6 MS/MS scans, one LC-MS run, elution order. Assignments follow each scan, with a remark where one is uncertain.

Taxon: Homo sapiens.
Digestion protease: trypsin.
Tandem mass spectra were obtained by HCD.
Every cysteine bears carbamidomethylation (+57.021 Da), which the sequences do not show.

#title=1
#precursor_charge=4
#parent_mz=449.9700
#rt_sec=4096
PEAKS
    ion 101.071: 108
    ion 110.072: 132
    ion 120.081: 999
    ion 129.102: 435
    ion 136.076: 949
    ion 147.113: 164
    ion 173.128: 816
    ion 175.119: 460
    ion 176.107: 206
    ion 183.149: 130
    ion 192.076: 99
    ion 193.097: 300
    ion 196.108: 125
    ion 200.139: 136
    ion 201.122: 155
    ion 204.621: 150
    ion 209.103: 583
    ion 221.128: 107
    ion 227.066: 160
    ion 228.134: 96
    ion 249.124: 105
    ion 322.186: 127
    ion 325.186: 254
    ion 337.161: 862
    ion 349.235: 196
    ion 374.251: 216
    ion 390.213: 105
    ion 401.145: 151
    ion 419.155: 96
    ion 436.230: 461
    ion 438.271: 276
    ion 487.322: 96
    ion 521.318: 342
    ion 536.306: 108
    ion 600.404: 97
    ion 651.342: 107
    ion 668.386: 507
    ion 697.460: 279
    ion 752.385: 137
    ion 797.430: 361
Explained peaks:
- 175.119: y1 +R
- 374.251: y3 +AK
- 521.318: y4 +F
- 668.386: y5 +F
- 797.430: y6 +E
- 209.103: b2 +AH
- 337.161: b3 +Q
- 436.230: b4 +V
- 390.213: y6-H2O++
- 200.139: int AK
- 228.134: int QV
- 101.071: imm Q
- 110.072: imm H
- 120.081: imm F
- 136.076: imm Y
Peptide call: AHQVVEDGYEFFAKR as its M+1 isotope
How sure: 90%
Molecular formula: C82H118N22O24
Monoisotopic mass: 1794.8689 Da
Share of listed intensity explained: 56%
Observed mass: 1795.851 Da (M+1 peak)

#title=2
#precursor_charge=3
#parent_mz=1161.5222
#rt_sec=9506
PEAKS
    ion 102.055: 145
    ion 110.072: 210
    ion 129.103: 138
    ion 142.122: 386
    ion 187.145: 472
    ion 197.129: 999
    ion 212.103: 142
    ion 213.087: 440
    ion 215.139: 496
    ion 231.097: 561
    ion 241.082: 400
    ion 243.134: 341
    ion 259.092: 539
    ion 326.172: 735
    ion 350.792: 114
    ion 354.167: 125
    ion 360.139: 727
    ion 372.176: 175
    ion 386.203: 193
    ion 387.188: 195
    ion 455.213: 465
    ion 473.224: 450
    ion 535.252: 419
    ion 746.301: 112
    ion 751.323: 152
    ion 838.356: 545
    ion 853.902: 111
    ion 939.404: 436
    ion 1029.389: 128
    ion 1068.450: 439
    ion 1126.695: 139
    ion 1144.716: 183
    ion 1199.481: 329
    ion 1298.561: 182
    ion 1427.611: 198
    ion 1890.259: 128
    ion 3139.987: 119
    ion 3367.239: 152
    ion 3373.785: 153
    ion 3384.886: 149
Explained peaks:
- 535.252: y4
- 751.323: y6 +SE
- 838.356: y7 +S
- 939.404: y8 +T
- 1068.450: y9 +E
- 1199.481: y10 +M
- 1298.561: y11 +V
- 1427.611: y12 +E
- 215.139: b2 +LT
- 473.224: b4 +EE
- 129.103: y1-H2O
- 386.203: y3-H2O
- 387.188: y3-NH3
- 197.129: b2-H2O
- 326.172: b3-H2O
- 455.213: b4-H2O
- 187.145: a2
- 212.103: int NP
- 213.087: int TE-H2O
- 231.097: int TE
- 241.082: int EE-H2O
- 243.134: int EL
- 259.092: int EE
- 354.167: int EEL-H2O
- 360.139: int TEE
- 372.176: int EEL
- 102.055: imm E
- 110.072: imm H
Peptide call: LTEELQTVEN(+0.98)GYHDNPTLEVMETSSEMQEK
How sure: 60%
Not ruled out: LTEELQTVENGYHDN(+0.98)PTLEVMETSSEMQEK [15%]; LTEELQ(+0.98)TVENGYHDNPTLEVMETSSEMQEK [10%]; LTEELQTVENGYHDNPTLEVMETSSEMQEK as its M+1 isotope [5%]
From protein: Podocalyxin (PODXL, O00592)
Observed mass: 3481.545 Da

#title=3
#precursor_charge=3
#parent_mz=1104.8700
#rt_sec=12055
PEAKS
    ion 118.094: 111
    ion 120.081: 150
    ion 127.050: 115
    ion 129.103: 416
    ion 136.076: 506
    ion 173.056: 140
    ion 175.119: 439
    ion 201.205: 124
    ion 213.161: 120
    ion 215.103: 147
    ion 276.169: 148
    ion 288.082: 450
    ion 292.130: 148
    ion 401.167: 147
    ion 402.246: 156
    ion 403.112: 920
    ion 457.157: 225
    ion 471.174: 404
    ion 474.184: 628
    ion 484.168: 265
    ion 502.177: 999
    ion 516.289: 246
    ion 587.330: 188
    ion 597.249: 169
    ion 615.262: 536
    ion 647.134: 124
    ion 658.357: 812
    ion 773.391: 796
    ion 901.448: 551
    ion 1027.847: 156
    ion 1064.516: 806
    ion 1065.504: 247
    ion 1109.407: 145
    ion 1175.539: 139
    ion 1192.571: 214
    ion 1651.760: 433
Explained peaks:
- 175.119: y1 +R
- 402.246: y3 +NL
- 516.289: y4 +N
- 587.330: y5 +A
- 658.357: y6 +A
- 773.391: y7 +D
- 901.448: y8 +Q
- 1064.516: y9 +Y
- 1192.571: y10 +Q
- 173.056: b2 +DG
- 288.082: b3 +D
- 403.112: b4 +D
- 502.177: b5 +V
- 615.262: b6 +I
- 1175.539: y10-NH3
- 484.168: b5-H2O
- 597.249: b6-H2O
- 474.184: a5
- 213.161: int VI
- 215.103: int DV
- 276.169: int FK
- 292.130: int YQ
- 120.081: imm F
- 136.076: imm Y
Peptide call: DGDDVIIIGVFKGESDPAYQQYQDAANNLR as its M+1 isotope
How sure: 90%
Molecular formula: C144H219N39O51
Monoisotopic mass: 3310.5742 Da
Share of listed intensity explained: 79%
From protein: Protein disulfide-isomerase A4 (PDIA4, P13667)
Observed mass: 3311.588 Da (M+1 peak)

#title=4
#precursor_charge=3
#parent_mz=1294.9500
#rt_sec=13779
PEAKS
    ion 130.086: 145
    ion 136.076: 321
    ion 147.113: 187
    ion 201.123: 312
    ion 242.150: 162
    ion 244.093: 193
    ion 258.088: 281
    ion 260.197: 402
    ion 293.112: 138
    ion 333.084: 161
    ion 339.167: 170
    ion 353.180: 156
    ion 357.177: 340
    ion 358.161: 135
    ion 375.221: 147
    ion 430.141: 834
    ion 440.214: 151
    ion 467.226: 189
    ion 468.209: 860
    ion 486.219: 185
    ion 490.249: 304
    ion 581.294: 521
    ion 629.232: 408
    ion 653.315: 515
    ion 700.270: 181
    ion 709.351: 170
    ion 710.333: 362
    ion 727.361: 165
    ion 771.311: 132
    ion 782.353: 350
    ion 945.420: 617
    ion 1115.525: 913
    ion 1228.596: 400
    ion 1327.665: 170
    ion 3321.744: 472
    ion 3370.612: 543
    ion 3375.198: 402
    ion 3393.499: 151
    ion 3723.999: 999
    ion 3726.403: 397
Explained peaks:
- 147.113: y1 +K
- 260.197: y2 +L
- 375.221: y3 +D
- 490.249: y4 +D
- 653.315: y5 +Y
- 782.353: y6 +E
- 945.420: y7 +Y
- 1115.525: y9 +GL
- 1228.596: y10 +L
- 1327.665: y11 +V
- 242.150: b2 +QI
- 727.361: b6
- 130.086: y1-NH3
- 353.180: b3-NH3
- 467.226: b4-H2O
- 468.209: b4-NH3
- 581.294: b5-NH3
- 709.351: b6-H2O
- 710.333: b6-NH3
- 201.123: int LS
- 244.093: int QD
- 258.088: int PC
- 293.112: int YE
- 333.084: int CGD
- 357.177: int IQD
- 358.161: int DLE
- 430.141: int DPCG
- 486.219: int QDLE
- 629.232: int PCGDAQ
- 136.076: imm Y
Peptide call: QIQDLELSSVEVDPCGDAQAAAEGAVLGLYEYDDLK as its M+1 isotope
How sure: 90%
Molecular formula: C167H261N41O63S
Monoisotopic mass: 3880.8201 Da
Share of listed intensity explained: 74%
From protein: Cytosol aminopeptidase (LAP3, P28838)
Observed mass: 3881.828 Da (M+1 peak)

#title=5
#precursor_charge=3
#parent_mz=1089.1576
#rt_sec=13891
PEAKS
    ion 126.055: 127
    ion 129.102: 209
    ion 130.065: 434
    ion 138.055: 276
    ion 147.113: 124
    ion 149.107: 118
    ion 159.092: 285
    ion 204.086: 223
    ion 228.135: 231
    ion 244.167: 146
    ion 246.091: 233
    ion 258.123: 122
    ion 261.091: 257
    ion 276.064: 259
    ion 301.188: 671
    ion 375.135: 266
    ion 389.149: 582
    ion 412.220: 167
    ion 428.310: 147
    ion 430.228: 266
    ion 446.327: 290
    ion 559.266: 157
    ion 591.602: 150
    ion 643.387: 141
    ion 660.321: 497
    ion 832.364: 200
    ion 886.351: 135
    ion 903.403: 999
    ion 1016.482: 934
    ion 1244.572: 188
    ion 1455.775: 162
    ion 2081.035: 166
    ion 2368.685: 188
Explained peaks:
- 147.113: y1 +K
- 244.167: y2 +P
- 301.188: y3 +G
- 430.228: y4 +E
- 559.266: y5 +E
- 660.321: y6 +T
- 903.403: y8 +NE
- 1016.482: y9 +I
- 129.102: y1-H2O
- 412.220: y4-H2O
- 1244.572: y21-H2O++
- 228.135: int LN
- 246.091: int NM
- 258.123: int WA
- 261.091: int ME
- 276.064: int CD
- 375.135: int NME
- 389.149: int ICD
- 159.092: imm W
Peptide call: ATDGSLQSEDWALNMEICDIINETEEGPK
How sure: 90%
Molecular formula: C136H213N35O54S2
Monoisotopic mass: 3264.4439 Da
Share of listed intensity explained: 71%
From protein: Target of Myb1 membrane trafficking protein (TOM1, O60784)
Observed mass: 3264.451 Da

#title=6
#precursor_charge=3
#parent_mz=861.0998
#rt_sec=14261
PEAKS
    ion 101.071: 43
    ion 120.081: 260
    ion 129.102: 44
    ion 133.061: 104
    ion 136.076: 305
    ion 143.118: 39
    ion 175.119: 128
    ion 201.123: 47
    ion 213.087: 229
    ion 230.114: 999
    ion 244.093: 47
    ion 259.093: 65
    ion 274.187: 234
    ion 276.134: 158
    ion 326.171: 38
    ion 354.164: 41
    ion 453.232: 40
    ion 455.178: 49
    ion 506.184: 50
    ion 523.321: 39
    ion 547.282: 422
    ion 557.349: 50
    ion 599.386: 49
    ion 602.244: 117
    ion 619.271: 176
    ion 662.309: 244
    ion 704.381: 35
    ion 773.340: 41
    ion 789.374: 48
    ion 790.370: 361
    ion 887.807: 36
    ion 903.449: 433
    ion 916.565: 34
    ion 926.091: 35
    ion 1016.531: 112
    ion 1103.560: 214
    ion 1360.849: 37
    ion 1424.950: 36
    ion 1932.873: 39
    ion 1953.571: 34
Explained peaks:
- 175.119: y1 +R
- 274.187: y2 +V
- 547.282: y5 +SGE
- 662.309: y6 +D
- 790.370: y7 +Q
- 903.449: y8 +L
- 1016.531: y9 +L
- 1103.560: y10 +S
- 506.184: b4
- 619.271: b5 +L
- 789.374: b7 +IG
- 773.340: y7-NH3
- 602.244: b5-NH3
- 201.123: int LS
- 244.093: int QD
- 276.134: int FQ
- 101.071: imm Q
- 120.081: imm F
- 136.076: imm Y
Peptide call: N(+0.98)DFQLIGIQDGYLSLLQDSGEVR
How sure: 60%
Not ruled out: NDFQ(+0.98)LIGIQDGYLSLLQDSGEVR [35%]
From protein: Eukaryotic translation initiation factor 5A-1 (EIF5A, P63241)
Observed mass: 2580.278 Da